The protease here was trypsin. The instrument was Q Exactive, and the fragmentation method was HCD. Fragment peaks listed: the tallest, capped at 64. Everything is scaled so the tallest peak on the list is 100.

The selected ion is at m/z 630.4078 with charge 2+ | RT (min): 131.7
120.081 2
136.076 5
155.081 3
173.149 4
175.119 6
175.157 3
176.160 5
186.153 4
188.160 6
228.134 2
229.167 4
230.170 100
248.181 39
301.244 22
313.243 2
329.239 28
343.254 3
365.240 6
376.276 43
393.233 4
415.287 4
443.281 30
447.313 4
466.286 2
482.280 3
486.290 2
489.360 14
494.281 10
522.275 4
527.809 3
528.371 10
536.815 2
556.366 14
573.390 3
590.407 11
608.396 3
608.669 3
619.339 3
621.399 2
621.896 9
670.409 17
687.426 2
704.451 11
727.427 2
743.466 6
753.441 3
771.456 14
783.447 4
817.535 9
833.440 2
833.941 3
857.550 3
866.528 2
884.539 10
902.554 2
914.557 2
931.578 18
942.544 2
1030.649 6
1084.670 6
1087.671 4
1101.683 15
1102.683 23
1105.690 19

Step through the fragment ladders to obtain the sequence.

The neutral mass calculated from the precursor m/z 630.4078 and charge 2+ is 1258.801 Da.

y ions: C-terminus first, starting mass water plus a proton (19.018):
y1 376.276: +357.258 = K(+229.16)
y2 489.360: +113.084 = L/I
y3 590.407: +101.047 = T
y4 704.451: +114.044 = N
y5 817.535: +113.084 = L/I
y6 931.578: +114.043 = N
Subtract the last y ion from the whole peptide (MH+): 328.23 = V with the terminal +229.16

In the b series, reading runs from the N-terminus and begins at a proton (1.007):
b1 329.239: +328.232 = V with the terminal +229.16
b2 443.281: +114.042 = N
b3 556.366: +113.085 = L/I
b4 670.409: +114.043 = N
b5 771.456: +101.047 = T
b6 884.539: +113.083 = L/I
From the final b ion to the whole peptide (MH+ minus water): 357.26 = K(+229.16)

It matches [TMT6plex]-VNLNTIK[TMT6plex], which is 1258.801 Da by calculation. The steps do not tell L from I, so the letters chosen there are not shown by the ladders.

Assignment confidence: very high
Peak identities: 228.134 int. NL, 230.170 whole tag, 301.244 a1, 329.239 b1, 376.276 y1, 415.287 a2, 443.281 b2, 489.360 y2, 528.371 a3, 556.366 b3, 590.407 y3, 621.399 prec-H2O++, 621.896 prec-NH3++, 670.409 b4, 687.426 y4-NH3, 704.451 y4, 743.466 a5, 753.441 b5-H2O, 771.456 b5, 817.535 y5, 866.528 b6-H2O, 884.539 b6, 914.557 y6-NH3, 931.578 y6